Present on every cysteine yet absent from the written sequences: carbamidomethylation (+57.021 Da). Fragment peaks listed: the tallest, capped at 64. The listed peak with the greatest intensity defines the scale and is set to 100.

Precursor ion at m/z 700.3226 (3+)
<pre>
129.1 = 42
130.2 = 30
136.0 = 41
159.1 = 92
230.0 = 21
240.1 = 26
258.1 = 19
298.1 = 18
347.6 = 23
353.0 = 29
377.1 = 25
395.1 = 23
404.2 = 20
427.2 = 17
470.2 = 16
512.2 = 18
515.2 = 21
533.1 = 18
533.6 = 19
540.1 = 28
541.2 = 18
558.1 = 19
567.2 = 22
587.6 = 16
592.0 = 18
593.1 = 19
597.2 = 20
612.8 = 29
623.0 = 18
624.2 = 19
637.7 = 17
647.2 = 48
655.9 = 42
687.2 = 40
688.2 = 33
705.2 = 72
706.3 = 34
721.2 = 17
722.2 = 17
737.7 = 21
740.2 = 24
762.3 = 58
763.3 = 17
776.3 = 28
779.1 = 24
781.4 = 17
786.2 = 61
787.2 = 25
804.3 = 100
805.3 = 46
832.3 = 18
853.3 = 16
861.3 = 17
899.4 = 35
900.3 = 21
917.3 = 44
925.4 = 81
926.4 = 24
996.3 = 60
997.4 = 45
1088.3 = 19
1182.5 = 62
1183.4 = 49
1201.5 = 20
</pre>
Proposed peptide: EQHYM(ox)VIWAYDNEKEK
Assignment confidence: 0.99
Competing matches: none
Formula: C94H135N23O30S
Backbone bonds with an ion: 12 of 15
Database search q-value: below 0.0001
Stretches of unproven order: E1-Q2, K14-K16
Assigned peaks: 404.2 [y3+] | 533.1 [y4+] | 647.2 [y5+] | 762.3 [y6+] | 925.4 [y7+] | 996.3 [y8+] | 1182.5 [y9+] | 592.0 [y9++] | 853.3 [y13++] | 258.1 [b2+] | 395.1 [b3+] | 558.1 [b4+] | 705.2 [b5+] | 353.0 [b5++] | 804.3 [b6+] | 917.3 [b7+] | 587.6 [b9++] | 129.1 [y1-H2O+] | 515.2 [y4-H2O+] | 240.1 [b2-H2O+] | 377.1 [b3-H2O+] | 540.1 [b4-H2O+] | 687.2 [b5-H2O+] | 786.2 [b6-H2O+] | 899.4 [b7-H2O+] | 230.0 [a2+] | 776.3 [a6+] | 136.0 [Imm-Y] | 159.1 [Imm-W] | 706.3 [b5+ isotope] | 763.3 [y6+ isotope] | 805.3 [b6+ isotope] | 926.4 [y7+ isotope] | 997.4 [y8+ isotope] | 1183.4 [y9+ isotope]

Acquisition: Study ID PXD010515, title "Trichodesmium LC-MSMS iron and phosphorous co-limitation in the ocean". Biological source: Trichodesmium erythraeum IMS101. Sample conditions: strain: IMS101. The sample was digested using trypsin. Run on Orbitrap Fusion. Expect fragment mass errors of up to 0.5 m/z.